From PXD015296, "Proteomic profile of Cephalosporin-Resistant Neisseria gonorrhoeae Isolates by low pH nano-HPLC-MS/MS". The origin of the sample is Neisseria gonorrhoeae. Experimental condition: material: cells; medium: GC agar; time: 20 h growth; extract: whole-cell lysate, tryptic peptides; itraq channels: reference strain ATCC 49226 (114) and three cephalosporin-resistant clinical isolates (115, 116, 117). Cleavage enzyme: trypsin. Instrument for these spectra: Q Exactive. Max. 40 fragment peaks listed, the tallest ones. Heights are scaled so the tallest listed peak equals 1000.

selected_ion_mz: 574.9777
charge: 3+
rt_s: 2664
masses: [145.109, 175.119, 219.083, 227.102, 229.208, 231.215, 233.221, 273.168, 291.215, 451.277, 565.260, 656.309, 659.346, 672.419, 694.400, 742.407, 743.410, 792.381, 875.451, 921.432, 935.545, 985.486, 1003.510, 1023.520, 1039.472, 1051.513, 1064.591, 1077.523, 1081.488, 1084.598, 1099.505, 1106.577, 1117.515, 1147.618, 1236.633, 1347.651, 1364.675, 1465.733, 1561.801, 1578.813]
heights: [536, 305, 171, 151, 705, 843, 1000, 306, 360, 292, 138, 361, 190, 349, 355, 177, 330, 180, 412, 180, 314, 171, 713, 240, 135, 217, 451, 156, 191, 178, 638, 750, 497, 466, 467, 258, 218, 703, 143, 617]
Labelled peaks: 291.215 (y1 +K(+144.10)), 672.419 (y5), 1064.591 (y8 +E(+21.98)LQ), 1236.633 (y10 +GD), 1364.675 (y11 +Q), 1465.733 (y12 +T), 659.346 (b5), 1051.513 (b8 +E(+21.98)LQ), 1347.651 (y11-17), 1023.520 (a8), 145.109 (intact tag)
Peptide: (+144.10)-LTQGDELQPGVQK(+144.10) plus a sodium ion in place of a proton (+21.982 Da), site not determined, probability 90%
Protein's organism: Neisseria gonorrhoeae